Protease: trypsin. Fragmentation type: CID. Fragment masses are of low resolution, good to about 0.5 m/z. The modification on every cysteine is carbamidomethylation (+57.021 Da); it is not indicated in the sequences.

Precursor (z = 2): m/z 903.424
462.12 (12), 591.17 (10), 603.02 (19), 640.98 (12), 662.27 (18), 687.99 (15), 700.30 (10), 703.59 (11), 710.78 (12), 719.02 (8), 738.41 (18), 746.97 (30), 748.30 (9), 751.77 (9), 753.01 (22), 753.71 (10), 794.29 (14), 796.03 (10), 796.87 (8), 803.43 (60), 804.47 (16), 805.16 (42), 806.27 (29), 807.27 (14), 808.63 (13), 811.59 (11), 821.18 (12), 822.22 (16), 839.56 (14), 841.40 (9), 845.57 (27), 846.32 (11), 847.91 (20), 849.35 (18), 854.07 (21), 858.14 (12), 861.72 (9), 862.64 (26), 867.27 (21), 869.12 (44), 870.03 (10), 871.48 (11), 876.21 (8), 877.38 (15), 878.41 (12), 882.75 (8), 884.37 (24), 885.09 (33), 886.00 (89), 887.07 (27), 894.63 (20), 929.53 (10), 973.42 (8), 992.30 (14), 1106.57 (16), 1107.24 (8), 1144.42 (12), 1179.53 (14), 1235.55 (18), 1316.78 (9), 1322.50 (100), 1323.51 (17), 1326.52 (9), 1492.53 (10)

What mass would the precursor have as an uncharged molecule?
The calculation (m/z − 1.00728) × 2 returns 1804.833 Da.

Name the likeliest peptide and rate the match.
AEIGISENDAGSAESVEK
Match probability: 99%

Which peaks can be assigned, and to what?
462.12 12 y4
591.17 10 y5
603.02 19 none
640.98 12 none
662.27 18 y6
687.99 15 none
700.30 10 b7
703.59 11 none
710.78 12 none
719.02 8 none
738.41 18 none
746.97 30 y15^2+
748.30 9 none
751.77 9 none
753.01 22 none
753.71 10 none
794.29 14 none
796.03 10 none
796.87 8 none
803.43 60 y16^2+
804.47 16 none
805.16 42 none
806.27 29 none
807.27 14 none
808.63 13 none
811.59 11 none
821.18 12 none
822.22 16 none
839.56 14 none
841.40 9 none
845.57 27 none
846.32 11 none
847.91 20 none
849.35 18 none
854.07 21 none
858.14 12 none
861.72 9 none
862.64 26 none
867.27 21 none
869.12 44 none
870.03 10 none
871.48 11 none
876.21 8 none
877.38 15 y9
878.41 12 none
882.75 8 none
884.37 24 none
885.09 33 none
886.00 89 none
887.07 27 none
894.63 20 precursor-H2O^2+
929.53 10 b9
973.42 8 none
992.30 14 y10
1106.57 16 y11
1107.24 8 none
1144.42 12 b12
1179.53 14 none
1235.55 18 y12
1316.78 9 none
1322.50 100 y13
1323.51 17 y13 isotope
1326.52 9 b14-H2O
1492.53 10 y15

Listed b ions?
b7, b9 and b12.

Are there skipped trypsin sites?
Missed cleavages: none.

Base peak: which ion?
mz=1322.50; ion=y13; description=the last 13 residues (SENDAGSAESVEK), charge 1+

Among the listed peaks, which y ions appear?
y4, y5, y6, y9, y10, y11, y12, y13, y15 and y16.